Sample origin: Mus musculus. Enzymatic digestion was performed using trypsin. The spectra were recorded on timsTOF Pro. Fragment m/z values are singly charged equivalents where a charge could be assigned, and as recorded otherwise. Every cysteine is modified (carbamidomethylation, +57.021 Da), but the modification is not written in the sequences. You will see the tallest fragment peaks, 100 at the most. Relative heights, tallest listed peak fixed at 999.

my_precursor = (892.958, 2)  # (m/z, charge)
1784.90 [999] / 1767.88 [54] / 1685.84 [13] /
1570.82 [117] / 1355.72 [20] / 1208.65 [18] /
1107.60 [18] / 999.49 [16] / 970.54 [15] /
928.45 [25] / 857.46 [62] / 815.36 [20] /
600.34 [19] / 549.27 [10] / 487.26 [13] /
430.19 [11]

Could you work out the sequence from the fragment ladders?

The precursor at m/z 892.958 with charge 2+ has a neutral mass of 1783.901 Da.

y series, read from the C-terminus, starting from water plus a proton (19.018):
y(n) 487.26: +468.24 = a gap, not read here
y(n) 600.34: +113.08 = L/I
y(n) 857.46: +257.12 = a gap, perhaps A + W, or E + K, or E + Q
y(n) 970.54: +113.08 = L/I
y(n) 1107.60: +137.06 = H
y(n) 1208.65: +101.05 = T
y(n) 1355.72: +147.07 = F
y(n) 1570.82: +215.10 = a gap, perhaps N + T, or Q + S
y(n) 1685.84: +115.02 = D
Spacing between the final y ion and MH+: 99.07 = V

Beginning at a proton (1.007), read the b ions from the N-terminus:
b(n) 430.19: +429.18 = a gap, not read here
b(n) 815.36: +385.17 = a gap, not read here
b(n) 928.45: +113.09 = L/I
b(n) 999.49: +71.04 = A

Given the precursor mass, the b ion at 999.49 and the y ion at 600.34 break bonds that are 186.09 apart: W

These singly charged ions give only part of the sequence: VD[gap 215.10]FTHLAWL[gap 468.24]. Any L could be I.

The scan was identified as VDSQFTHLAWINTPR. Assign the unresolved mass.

SQ accounts for the 215.10 gap (calc. 215.091).
NTPR accounts for the 468.24 gap (calc. 468.244).
Calculated mass 1783.901 Da; observed 1783.901 Da.

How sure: 99%
Identified fragments:
1784.90: parent
1570.82: y13
857.46: y7
928.45: b8
815.36: b7
1355.72: y11
600.34: y5
1208.65: y10
1107.60: y9
999.49: b9
970.54: y8
1685.84: y14
487.26: y4
430.19: b4